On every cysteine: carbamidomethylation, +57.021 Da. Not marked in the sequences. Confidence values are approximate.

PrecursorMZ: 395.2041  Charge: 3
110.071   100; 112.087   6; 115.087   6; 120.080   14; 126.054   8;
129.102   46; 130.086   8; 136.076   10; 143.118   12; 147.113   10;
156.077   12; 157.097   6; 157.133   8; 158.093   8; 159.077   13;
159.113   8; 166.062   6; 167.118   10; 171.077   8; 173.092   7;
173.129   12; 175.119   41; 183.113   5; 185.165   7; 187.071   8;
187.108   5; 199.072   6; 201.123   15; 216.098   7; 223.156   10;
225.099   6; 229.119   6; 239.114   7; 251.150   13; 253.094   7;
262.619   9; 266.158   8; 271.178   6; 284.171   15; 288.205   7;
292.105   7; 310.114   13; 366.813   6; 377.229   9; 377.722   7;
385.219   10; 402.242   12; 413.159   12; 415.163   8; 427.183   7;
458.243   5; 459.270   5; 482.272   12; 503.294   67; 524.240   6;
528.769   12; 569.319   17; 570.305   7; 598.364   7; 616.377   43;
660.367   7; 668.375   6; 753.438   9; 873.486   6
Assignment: ESIDAVSPTHK
Est. probability: 99%
Competing matches: none
Formula: C50H82N14O19
Monoisotopic mass: 1182.5881 Da
Precursor mass error: +2.0 ppm
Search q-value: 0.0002
Protein match: Microtubule-associated protein (MAP2, A0A5F9CBQ4)
Observed mass: 1182.590 Da
Residues whose order the peaks leave open: E1-A5, V6-S7
Fragment annotation:
- 110.071: H immonium
- 129.102: y1-H2O
- 284.171: y2
- 482.272: y4
- 147.113: y1
- 385.219: y3
- 130.086: y1-NH3
- 427.183: b4-H2O
- 668.375: y6
- 199.072: b2-H2O

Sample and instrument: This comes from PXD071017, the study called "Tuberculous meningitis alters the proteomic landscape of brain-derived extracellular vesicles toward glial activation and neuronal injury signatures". The sample was obtained from Oryctolagus cuniculus. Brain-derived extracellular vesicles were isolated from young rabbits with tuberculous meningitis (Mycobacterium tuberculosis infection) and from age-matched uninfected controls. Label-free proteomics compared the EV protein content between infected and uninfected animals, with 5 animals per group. Sample conditions: material: brain-derived extracellular vesicles. Enzyme: trypsin. These spectra were measured on Orbitrap Exploris 240.